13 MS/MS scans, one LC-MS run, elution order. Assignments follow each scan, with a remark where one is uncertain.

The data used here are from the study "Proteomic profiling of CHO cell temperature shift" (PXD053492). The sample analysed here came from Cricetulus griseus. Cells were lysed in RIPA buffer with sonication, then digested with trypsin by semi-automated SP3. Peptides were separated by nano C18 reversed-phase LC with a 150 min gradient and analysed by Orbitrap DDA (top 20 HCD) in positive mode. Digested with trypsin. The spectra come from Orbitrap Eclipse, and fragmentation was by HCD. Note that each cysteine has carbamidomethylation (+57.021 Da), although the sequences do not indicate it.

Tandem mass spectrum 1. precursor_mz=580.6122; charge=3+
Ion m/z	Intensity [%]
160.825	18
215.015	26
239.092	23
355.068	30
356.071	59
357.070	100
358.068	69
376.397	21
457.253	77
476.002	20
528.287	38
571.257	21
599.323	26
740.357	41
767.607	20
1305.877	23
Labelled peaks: 457.253: y5, 528.287: y6, 571.257: b11 2+, 599.323: y7, 740.357: b7
Proposed peptide: KGPQEAEQGDTAAPAGGR
Match confidence: 0.60

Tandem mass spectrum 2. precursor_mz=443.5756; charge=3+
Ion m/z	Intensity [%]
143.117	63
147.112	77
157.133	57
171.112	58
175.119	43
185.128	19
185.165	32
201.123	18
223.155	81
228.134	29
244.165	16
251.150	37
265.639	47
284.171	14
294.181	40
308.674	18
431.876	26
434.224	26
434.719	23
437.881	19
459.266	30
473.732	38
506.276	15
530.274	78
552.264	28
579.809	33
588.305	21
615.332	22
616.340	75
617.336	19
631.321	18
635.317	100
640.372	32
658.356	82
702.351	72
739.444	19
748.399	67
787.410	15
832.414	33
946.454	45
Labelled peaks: 143.117: a2, 171.112: b2, 175.119: y1, 308.674: y5 2+, 473.732: y8 2+, 530.274: y9 2+, 579.809: y10 2+, 615.332: y11 2+, 616.340: y5, 832.414: y7, 946.454: y8
Proposed peptide: VAVLNSEPSKER
Match confidence: 0.99
Modifications: none
Calculated monoisotopic mass: 1327.7096 Da
Stretches of unproven order: S6-E7, P8-E11

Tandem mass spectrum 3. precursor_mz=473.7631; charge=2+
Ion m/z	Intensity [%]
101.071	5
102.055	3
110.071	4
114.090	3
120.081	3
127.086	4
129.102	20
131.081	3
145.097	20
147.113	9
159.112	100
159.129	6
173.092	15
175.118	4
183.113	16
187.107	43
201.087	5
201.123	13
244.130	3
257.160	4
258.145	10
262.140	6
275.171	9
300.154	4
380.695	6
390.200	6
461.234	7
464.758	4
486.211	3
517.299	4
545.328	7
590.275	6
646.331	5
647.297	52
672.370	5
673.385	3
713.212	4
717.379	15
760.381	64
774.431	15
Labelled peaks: 101.071: imm Q, 129.102: y1-H2O, 145.097: a2, 147.113: y1, 173.092: b2, 244.130: y2-H2O, 262.140: y2, 464.758: prec-H2O 2+, 545.328: y5, 673.385: y6, 774.431: y7
Proposed peptide: TATQLAVDK
Match confidence: 0.99
Modifications: none
Calculated monoisotopic mass: 945.5131 Da
Stretches of unproven order: T1-A2, L5-V7

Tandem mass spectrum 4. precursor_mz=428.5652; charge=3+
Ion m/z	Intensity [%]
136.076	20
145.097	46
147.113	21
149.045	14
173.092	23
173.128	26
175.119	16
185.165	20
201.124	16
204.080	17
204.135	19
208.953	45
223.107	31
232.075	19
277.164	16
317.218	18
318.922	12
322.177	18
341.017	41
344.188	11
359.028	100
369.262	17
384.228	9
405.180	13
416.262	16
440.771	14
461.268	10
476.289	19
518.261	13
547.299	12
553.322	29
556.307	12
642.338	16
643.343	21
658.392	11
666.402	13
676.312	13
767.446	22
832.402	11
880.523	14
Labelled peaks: 145.097: a2, 173.092: b2, 175.119: y1, 277.164: y5 2+, 384.228: y7 2+, 416.262: y4, 440.771: y8 2+, 476.289: y9 2+, 547.299: y10-H2O 2+, 553.322: y5, 556.307: y10 2+, 666.402: y6, 767.446: y7, 880.523: y8
Proposed peptide: TACALTIHAIGR
Match confidence: 0.99
Modifications: only the fixed ones
Calculated monoisotopic mass: 1282.6816 Da
From protein: Proteasome adapter and scaffold protein ECM29 (Ecpas, A0A9J7JAL6)
Residues: 1457-1468
Stretches of unproven order: T1-A2, A9-G11

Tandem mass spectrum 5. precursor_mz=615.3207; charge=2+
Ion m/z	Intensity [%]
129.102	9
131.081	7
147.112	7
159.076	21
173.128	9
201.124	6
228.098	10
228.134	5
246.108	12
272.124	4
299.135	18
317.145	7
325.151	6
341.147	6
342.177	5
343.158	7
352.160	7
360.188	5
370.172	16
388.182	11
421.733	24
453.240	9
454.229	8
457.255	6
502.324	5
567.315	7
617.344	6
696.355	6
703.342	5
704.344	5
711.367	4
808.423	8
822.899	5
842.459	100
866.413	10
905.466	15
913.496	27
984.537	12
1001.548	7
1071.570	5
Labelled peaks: 129.102: y1-H2O, 131.081: a2, 147.112: y1, 159.076: b2, 228.098: b3-H2O, 246.108: b3, 299.135: b4-H2O, 317.145: b4, 341.147: int(PQD), 360.188: a5, 370.172: b5-H2O, 388.182: b5, 421.733: y7 2+, 454.229: int(PQDL), 457.255: y8 2+, 502.324: y4, 567.315: int(PQDLL), 617.344: y5, 696.355: int(PQDLLE), 842.459: y7, 913.496: y8, 984.537: y9, 1071.570: y10
Proposed peptide: TGSAAPQDLLEK
Match confidence: 0.99
Modifications: none
Calculated monoisotopic mass: 1228.6299 Da
Stretches of unproven order: T1-G2, P6-Q7, L9-E11

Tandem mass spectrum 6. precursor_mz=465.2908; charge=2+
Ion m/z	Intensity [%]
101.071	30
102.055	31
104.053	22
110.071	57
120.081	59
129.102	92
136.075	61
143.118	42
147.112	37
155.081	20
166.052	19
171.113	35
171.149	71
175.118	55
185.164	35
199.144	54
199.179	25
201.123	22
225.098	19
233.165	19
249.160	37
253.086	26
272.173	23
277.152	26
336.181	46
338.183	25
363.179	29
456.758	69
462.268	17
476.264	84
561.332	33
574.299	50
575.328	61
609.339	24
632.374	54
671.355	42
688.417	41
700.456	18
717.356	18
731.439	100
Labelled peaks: 171.149: a2, 175.118: y1, 199.144: b2, 462.268: y4, 561.332: y5, 632.374: y6, 731.439: y7
Proposed peptide: VVVAVSSLR
Match confidence: 0.99
Modifications: none
Calculated monoisotopic mass: 928.5706 Da
From protein: Protein mono-ADP-ribosyltransferase PARP12 (Parp12, A0A8C2LU62)
Residues: 90-98
Stretches of unproven order: S6-L8
Likely also present: QNLVIMGR, 2+, precursor 465.76. Ions: 363.179: y3, 476.264: y4, 575.328: y5, 688.417: y6

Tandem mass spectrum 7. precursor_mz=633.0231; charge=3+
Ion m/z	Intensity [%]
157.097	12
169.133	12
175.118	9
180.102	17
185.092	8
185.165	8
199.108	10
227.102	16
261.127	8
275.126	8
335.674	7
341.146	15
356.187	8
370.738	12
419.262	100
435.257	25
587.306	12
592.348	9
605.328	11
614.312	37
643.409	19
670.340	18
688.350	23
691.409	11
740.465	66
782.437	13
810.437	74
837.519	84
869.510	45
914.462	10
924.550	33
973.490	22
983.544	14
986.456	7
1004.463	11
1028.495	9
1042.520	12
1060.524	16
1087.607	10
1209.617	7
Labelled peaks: 157.097: int(SP-CO), 185.092: int(SP), 341.146: int(EGGP), 356.187: b7 2+, 370.738: y7 2+, 419.262: y8 2+, 592.348: int(PPAQVV), 614.312: b6, 643.409: y6, 740.465: y7, 782.437: a8, 810.437: b8, 837.519: y8, 924.550: y9, 973.490: b9, 1042.520: b10-H2O, 1060.524: b10, 1087.607: y10
Proposed peptide: KLEEGGPVYSPPAQVVVK
Match confidence: 0.90
Modifications: none
Calculated monoisotopic mass: 1896.0357 Da
Stretches of unproven order: K1-G6, A13-K18

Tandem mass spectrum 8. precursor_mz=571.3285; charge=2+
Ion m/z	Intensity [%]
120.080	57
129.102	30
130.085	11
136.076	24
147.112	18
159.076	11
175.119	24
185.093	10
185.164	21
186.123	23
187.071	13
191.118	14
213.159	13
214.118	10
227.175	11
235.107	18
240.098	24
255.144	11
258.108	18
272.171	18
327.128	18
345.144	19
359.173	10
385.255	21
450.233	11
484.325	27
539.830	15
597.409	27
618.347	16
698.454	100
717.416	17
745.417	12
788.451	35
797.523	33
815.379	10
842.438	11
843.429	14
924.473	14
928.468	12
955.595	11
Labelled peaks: 159.076: a2, 175.119: y1, 185.164: int(LV-CO), 187.071: b2, 213.159: int(LV), 255.144: y2-NH3, 272.171: y2, 327.128: b4-H2O, 345.144: b4, 385.255: y3, 484.325: y4, 597.409: y5, 698.454: y6, 797.523: y7, 955.595: y9
Proposed peptide: ADGTVTLVLPR
Match confidence: 0.99
Modifications: none
Calculated monoisotopic mass: 1140.6503 Da
From protein: Metallo-beta-lactamase domain-containing protein 1 (Mblac1, A0A3L7HNA9)
Residues: 44-54
Stretches of unproven order: A1-D2, G3-T4

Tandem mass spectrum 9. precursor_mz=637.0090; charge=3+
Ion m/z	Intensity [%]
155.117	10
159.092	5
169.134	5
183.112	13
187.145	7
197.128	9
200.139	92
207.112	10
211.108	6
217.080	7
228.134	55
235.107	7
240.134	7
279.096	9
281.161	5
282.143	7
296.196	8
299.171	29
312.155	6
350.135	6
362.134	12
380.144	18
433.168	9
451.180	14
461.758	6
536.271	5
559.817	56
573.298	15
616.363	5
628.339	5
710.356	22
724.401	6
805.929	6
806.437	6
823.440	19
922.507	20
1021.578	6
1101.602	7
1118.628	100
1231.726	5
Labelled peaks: 169.134: int(PV-CO), 197.128: int(PV), 200.139: a2, 207.112: int(AY-CO), 211.108: b2-NH3, 217.080: int(DT), 228.134: b2, 235.107: int(AY), 279.096: int(YD), 281.161: b3-H2O, 282.143: b3-NH3, 296.196: int(PVV), 299.171: b3, 350.135: int(AYD), 362.134: int(YDT-H2O), 380.144: int(YDT), 451.180: int(AYDT), 461.758: y9 2+, 559.817: y11 2+, 573.298: y6, 616.363: y12 2+, 710.356: y7, 724.401: y14 2+, 805.929: y15 2+, 806.437: y15 2+ isotope, 823.440: y8, 922.507: y9, 1021.578: y10, 1101.602: y11-NH3, 1118.628: y11
Proposed peptide: NLAYDTLPVVIHGNGPTK
Match confidence: 0.99
Modifications: none
Calculated monoisotopic mass: 1908.0105 Da
Stretches of unproven order: N1-L2, D5-T6, G13-K18

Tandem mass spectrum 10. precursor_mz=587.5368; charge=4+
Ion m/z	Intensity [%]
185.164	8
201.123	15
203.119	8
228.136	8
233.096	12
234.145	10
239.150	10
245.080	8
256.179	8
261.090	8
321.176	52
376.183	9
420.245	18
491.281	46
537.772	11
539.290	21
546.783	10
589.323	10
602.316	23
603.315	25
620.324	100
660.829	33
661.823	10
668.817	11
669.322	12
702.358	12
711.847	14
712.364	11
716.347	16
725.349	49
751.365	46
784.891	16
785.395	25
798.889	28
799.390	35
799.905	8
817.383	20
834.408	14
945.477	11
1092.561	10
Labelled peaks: 233.096: int(ME-CO), 234.145: y2, 239.150: b2-NH3, 256.179: b2, 261.090: int(ME), 321.176: y3, 376.183: y7 2+, 420.245: y4, 491.281: y5, 537.772: b9-H2O 2+, 539.290: b5, 546.783: b9 2+, 602.316: y6-H2O, 603.315: b10 2+, 620.324: y6, 660.829: b11 2+, 702.358: b6, 716.347: b12-H2O 2+, 725.349: b12 2+, 751.365: y7, 798.889: b13 2+, 799.390: b13 2+ isotope, 817.383: b7, 945.477: b8
Proposed peptide: VRGPEYDKFLDEFMEAVSSK
Match confidence: 0.99
Modifications: none
Calculated monoisotopic mass: 2346.1202 Da
Stretches of unproven order: V1-R2, G3-E5, S19-K20

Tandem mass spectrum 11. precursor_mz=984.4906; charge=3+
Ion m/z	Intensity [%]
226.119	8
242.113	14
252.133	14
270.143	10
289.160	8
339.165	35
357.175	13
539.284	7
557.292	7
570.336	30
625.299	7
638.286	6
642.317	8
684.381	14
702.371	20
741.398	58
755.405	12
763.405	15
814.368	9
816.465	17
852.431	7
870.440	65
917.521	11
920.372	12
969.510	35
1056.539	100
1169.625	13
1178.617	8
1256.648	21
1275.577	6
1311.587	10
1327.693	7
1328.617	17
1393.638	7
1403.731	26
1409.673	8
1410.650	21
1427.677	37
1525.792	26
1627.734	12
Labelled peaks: 702.371: y12 2+, 816.465: y7, 917.521: y8, 1178.617: y10, 1275.577: b13-H2O, 1403.731: y12
Proposed peptide: GMLTGMNETSATVIAAPQNFTPSMILQK
Match confidence: 0.60

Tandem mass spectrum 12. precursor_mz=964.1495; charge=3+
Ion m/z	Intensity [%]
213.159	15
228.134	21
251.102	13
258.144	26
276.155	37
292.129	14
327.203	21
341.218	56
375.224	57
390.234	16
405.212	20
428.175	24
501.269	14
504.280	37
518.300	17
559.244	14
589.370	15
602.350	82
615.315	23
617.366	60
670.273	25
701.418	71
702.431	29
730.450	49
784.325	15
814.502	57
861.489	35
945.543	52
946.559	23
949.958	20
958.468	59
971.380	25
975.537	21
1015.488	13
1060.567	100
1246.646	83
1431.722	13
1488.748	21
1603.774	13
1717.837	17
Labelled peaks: 213.159: b2, 228.134: int(VQ), 258.144: y2-H2O, 276.155: y2, 292.129: int(QY), 327.203: int(LVN), 341.218: b3, 375.224: y3, 405.212: int(QYL), 428.175: int(PTND), 504.280: b4, 518.300: int(QYLL), 589.370: a5, 602.350: y5, 615.315: y10-NH3 2+, 617.366: b5, 701.418: y6, 730.450: b6, 814.502: y7, 861.489: b7, 945.543: y8, 949.958: y17-NH3 2+, 958.468: y17 2+, 975.537: b8, 1015.488: y18 2+, 1060.567: y9, 1246.646: y10, 1431.722: y12, 1488.748: y13, 1603.774: y14
Proposed peptide: LVQYLLMNPTNDGGQWDMLVNIVEK
Match confidence: 0.99
Modifications: none
Calculated monoisotopic mass: 2889.4405 Da
Stretches of unproven order: L1-V2, P9-N11, G14-Q15, N21-I22, E24-K25

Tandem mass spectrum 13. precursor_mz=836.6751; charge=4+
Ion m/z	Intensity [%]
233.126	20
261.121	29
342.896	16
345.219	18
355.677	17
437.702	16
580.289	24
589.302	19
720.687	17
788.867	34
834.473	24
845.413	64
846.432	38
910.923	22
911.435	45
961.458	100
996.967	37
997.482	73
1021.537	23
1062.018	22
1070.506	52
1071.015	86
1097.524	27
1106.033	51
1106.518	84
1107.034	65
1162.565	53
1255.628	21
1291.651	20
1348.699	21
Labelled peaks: 233.126: int(YP-CO), 261.121: int(YP), 580.289: y5, 788.867: y12 2+, 834.473: b7, 845.413: y13 2+, 910.923: y14 2+, 961.458: y15 2+, 996.967: y16 2+, 1062.018: y17-NH3 2+, 1070.506: y17 2+, 1071.015: y17 2+ isotope, 1097.524: y18-NH3 2+, 1106.033: y18 2+, 1162.565: y19 2+, 1255.628: y20 2+
Proposed peptide: LLYPYLAWLAFATMLNYYVWRDNPGHR
Match confidence: 0.90
Modifications: none
Calculated monoisotopic mass: 3342.6801 Da
From protein: Translocator protein (Tspo, G3HXT9)
Residues: 136-162
Stretches of unproven order: L1-A7, N16-D22, N23-R27